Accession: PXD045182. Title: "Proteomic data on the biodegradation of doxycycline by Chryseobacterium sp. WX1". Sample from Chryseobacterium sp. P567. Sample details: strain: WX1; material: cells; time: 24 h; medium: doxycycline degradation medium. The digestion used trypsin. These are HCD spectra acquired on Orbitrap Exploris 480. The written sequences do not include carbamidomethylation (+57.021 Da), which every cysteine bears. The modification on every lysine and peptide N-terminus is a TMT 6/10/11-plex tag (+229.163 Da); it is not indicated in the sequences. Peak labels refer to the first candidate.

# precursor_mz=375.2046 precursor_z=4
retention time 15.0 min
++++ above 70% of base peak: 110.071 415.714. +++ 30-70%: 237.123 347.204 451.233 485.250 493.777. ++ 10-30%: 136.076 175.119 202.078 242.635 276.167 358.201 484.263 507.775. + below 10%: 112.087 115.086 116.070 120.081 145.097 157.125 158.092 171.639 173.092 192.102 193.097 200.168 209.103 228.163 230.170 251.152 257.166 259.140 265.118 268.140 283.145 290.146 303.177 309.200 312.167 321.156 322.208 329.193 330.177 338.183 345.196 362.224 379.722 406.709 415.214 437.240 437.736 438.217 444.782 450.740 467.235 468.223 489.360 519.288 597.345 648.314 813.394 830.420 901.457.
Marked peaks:
| m/z | ion |
|---|---|
| 175.119 | y1 +R |
| 276.167 | y2 +T |
| 347.204 | y3 +A |
| 484.263 | y4 +H |
| 242.635 | y4++ |
| 597.345 | y5 +L |
| 345.196 | b1 +D |
| 251.152 | b2++ +R |
| 358.201 | b4++ +VD |
| 830.420 | b5 +D |
| 415.714 | b5++ |
| 901.457 | b6 +A |
| 451.233 | b6++ |
| 507.775 | b7++ +L |
| 158.092 | y1-NH3 |
| 259.140 | y2-NH3 |
| 329.193 | y3-H2O |
| 330.177 | y3-NH3 |
| 467.235 | y4-NH3 |
| 813.394 | b5-NH3 |
| 406.709 | b5-H2O++ |
| 145.097 | internal-AT-CO |
| 173.092 | internal-AT |
| 209.103 | internal-HA |
| 110.071 | immonium H |
| 112.087 | immonium R-NH3 |
| 230.170 | cleaved tag |
Candidate: DRVDDALHATR
Certainty: firm, 99%
Modifications: only the fixed ones
Calculated mass: 1496.7898 Da
Mass error: -0.4 ppm
Share of listed intensity explained: 66%
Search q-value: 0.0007
Stretches of unproven order: V3-D4